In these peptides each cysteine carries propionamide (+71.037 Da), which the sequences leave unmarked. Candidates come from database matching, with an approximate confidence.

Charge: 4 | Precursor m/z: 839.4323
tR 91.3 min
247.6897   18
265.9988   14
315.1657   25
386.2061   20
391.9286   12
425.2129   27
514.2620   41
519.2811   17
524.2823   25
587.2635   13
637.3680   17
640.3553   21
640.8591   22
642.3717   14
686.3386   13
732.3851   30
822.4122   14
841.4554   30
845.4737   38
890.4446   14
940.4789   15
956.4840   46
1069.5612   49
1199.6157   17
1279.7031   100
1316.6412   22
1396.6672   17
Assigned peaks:
| m/z | ion |
|---|---|
| 425.21 | y3 |
| 524.28 | y4 |
| 637.37 | y5 |
| 841.46 | y7 |
| 956.48 | y8 |
| 1069.56 | y9 |
| 1279.70 | y11 |
| 640.36 | y11++ |
| 315.17 | b3 |
| 386.21 | b4 |
| 514.26 | b5 |
| 587.26 | int. PQMMV |
| 686.34 | int. PQMMVV |
| 640.86 | y11++ isotope |
Match: SNLAQPQMMVVTDVSEVFVPLLDGFLVSYR, probability 0.90
Modifications: none; Theoretical neutral mass: 3353.7040 Da; Explained intensity: 65%; Bond coverage: 10 of 29

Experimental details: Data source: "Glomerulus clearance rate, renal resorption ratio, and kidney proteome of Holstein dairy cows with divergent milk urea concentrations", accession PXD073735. The sample is from Bos taurus. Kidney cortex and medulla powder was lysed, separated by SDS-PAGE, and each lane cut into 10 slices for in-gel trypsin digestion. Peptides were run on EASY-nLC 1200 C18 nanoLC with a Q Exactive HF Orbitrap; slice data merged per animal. Sample details: strain: German Holstein; material: kidney cortex and medulla; medium: total mixed ration, 15% crude protein. Enzymatic digestion was performed using trypsin. Acquisition instrument: Q Exactive HF.